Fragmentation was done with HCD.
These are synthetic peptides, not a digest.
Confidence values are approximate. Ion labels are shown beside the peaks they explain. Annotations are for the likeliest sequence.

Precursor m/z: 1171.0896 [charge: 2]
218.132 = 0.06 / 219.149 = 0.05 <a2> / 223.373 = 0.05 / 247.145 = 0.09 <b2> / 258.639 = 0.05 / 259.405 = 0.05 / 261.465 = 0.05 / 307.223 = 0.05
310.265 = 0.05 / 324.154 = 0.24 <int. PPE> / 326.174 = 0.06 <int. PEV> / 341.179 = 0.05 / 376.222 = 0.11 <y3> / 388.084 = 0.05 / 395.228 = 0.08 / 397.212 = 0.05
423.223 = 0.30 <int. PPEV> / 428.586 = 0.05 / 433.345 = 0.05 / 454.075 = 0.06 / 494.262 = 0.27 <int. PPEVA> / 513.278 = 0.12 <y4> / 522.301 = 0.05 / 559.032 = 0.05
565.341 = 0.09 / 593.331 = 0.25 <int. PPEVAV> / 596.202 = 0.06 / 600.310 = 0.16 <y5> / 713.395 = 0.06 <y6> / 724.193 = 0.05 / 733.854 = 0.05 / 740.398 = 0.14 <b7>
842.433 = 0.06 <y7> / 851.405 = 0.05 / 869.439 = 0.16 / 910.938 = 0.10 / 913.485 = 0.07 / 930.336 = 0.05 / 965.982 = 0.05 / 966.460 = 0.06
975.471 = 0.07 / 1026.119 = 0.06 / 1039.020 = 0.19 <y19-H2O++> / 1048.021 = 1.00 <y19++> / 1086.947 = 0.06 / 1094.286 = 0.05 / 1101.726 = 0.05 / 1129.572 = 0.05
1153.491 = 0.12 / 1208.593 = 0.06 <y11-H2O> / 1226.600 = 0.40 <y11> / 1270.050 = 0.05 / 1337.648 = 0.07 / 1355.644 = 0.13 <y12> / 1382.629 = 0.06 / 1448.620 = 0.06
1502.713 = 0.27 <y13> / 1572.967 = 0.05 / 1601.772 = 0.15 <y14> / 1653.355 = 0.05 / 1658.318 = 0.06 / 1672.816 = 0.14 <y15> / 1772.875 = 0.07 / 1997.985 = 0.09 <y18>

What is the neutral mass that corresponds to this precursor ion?
(m/z − 1.00728) × 2 = 2340.165 Da.

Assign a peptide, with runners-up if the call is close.
VFPPEVAVFEPSEAEISHTQK
Assignment confidence: almost certain, 99%
Other contenders: -

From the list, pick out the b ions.
b2 and b7.